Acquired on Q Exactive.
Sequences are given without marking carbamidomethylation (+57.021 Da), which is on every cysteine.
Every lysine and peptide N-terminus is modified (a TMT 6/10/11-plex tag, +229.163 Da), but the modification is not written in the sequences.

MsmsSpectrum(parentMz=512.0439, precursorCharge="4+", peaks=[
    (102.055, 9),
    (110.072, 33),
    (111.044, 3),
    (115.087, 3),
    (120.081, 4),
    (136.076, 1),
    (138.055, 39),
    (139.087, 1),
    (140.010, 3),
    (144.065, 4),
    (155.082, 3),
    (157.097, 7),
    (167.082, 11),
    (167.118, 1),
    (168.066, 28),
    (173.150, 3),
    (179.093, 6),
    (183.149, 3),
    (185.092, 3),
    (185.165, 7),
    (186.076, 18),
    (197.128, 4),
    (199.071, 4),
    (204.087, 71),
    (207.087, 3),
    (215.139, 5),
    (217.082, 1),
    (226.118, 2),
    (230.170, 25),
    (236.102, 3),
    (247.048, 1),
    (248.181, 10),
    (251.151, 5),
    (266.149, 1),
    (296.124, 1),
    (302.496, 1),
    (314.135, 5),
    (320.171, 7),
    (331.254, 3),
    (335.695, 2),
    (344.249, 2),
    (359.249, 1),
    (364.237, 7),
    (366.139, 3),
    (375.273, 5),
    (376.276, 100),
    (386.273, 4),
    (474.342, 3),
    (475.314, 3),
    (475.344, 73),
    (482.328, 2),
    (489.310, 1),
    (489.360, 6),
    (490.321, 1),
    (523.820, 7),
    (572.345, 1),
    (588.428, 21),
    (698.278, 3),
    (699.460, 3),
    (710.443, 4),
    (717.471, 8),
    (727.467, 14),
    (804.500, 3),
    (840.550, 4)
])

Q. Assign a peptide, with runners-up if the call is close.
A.
1. RLIDLHS[Phospho]PSEIVK: very strong, 99%

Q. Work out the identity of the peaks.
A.
* 102.055 = E immonium
* 110.072 = H immonium
* 157.097 = PS-CO internal
* 167.082 = PS-H2O internal
* 185.092 = PS internal
* 199.071 = SE-H2O internal
* 217.082 = SE internal
* 230.170 = tag ion
* 251.151 = LH internal
* 296.124 = PSE-H2O internal
* 314.135 = PSE internal
* 364.237 = b4^2
* 376.276 = y1
* 386.273 = b1
* 475.344 = y2
* 482.328 = b2-NH3
* 489.310 = b6^2
* 523.820 = b7-H3PO4^2
* 572.345 = b8-H3PO4^2
* 588.428 = y3
* 699.460 = y4-H2O
* 710.443 = b4-NH3
* 717.471 = y4
* 727.467 = b4
* 804.500 = y5
* 840.550 = b5

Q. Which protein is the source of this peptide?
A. Small ribosomal subunit protein uS10 (RPS20, P60866), residues 87 to 99.

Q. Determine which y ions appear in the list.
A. y1, y2, y3, y4 and y5.

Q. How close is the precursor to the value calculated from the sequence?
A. The error is -1.1 ppm relative to the theoretical m/z of 512.0445.